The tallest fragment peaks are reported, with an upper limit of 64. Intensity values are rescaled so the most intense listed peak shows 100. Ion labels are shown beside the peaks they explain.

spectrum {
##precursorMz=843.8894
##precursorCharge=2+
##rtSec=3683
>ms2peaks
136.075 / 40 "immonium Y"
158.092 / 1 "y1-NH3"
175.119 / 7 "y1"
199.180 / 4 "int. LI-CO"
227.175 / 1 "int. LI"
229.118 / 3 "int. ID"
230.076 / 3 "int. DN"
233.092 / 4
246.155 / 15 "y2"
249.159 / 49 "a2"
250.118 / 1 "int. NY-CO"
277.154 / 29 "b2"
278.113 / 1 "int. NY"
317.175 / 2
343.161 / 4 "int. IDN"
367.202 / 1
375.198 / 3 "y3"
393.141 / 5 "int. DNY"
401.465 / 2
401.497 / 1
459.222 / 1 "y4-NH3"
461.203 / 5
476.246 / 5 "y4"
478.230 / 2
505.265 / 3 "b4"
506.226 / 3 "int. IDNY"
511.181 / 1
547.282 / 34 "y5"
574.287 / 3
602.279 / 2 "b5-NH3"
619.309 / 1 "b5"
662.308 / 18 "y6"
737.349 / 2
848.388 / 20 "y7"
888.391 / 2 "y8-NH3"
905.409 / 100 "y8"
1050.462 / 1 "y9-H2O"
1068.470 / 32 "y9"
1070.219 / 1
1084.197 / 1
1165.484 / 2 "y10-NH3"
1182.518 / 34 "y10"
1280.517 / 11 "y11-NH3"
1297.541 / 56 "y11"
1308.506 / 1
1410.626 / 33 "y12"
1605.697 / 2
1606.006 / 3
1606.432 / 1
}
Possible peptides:
- YLIDNYGWDATEAR, probability 0.99
Modified residues: none | Chemical formula: C76H107N19O25 | Theoretical neutral mass: 1685.7686 Da | Explained intensity: 94% | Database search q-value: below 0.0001 | From protein: Tr-type G domain-containing protein (A0A5K4F8X9) | Taxon: Schistosoma mansoni | Observed mass: 1685.764 Da

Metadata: The biological source of the sample is Schistosoma mansoni. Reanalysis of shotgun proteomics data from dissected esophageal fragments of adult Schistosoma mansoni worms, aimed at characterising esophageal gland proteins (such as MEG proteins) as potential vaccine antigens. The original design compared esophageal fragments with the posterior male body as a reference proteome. Sample conditions: material: esophageal fragment of adult worm; time: adult, 45 days after mouse infection. The digest was prepared with trypsin. The measurements were made on Q Exactive HF.